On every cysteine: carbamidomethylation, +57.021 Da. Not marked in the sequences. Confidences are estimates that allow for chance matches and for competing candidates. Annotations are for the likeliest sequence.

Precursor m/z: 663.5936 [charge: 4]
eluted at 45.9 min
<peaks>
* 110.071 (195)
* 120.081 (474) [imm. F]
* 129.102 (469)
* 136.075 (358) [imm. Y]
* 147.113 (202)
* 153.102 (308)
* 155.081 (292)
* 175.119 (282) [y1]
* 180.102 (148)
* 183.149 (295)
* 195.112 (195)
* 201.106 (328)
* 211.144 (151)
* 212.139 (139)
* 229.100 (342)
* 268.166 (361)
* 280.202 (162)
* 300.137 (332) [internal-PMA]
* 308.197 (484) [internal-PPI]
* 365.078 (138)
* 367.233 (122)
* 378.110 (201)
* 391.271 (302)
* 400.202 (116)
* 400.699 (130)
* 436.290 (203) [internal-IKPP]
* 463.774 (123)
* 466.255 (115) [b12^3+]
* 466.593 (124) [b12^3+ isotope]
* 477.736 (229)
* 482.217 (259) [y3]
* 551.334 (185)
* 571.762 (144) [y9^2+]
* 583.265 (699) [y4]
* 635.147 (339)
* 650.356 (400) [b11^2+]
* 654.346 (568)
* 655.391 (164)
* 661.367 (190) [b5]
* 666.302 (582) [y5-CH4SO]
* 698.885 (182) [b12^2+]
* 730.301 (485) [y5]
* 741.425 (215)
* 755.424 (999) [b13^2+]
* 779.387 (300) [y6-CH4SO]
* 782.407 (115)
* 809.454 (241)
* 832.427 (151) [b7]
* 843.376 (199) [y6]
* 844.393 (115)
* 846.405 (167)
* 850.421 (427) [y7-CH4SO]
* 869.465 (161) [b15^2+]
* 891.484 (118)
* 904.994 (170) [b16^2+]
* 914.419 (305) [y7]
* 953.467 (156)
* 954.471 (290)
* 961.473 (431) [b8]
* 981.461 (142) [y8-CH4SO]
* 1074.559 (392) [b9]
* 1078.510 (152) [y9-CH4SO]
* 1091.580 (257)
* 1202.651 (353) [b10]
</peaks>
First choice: YLRLDGNEIKPPIPMALM[+15.9949]TCFR
Match probability: 0.99
Chemical formula: C118H191N31O32S3; Monoisotopic mass: 2650.3434 Da; Intensity explained: 55%; Protein match: Keratocan (KERA, O60938); Protein positions: 324-345; Organism: Homo sapiens; Observed mass: 2650.345 Da

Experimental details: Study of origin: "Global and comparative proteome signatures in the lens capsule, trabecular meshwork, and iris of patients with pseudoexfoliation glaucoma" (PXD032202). Taxon: Homo sapiens. Tissue lysed in guanidine-HCl, reduced with TCEP, alkylated with iodoacetamide, trypsin digested, C18 cleanup; EASY-nLC 1000 nanoLC (90 min gradient) on Q Exactive, top10 HCD DDA, label-free. Sample details: clinical group: pseudoexfoliation glaucoma. Peptides were produced with trypsin as the protease. The instrument was Q Exactive, and the fragmentation method was HCD.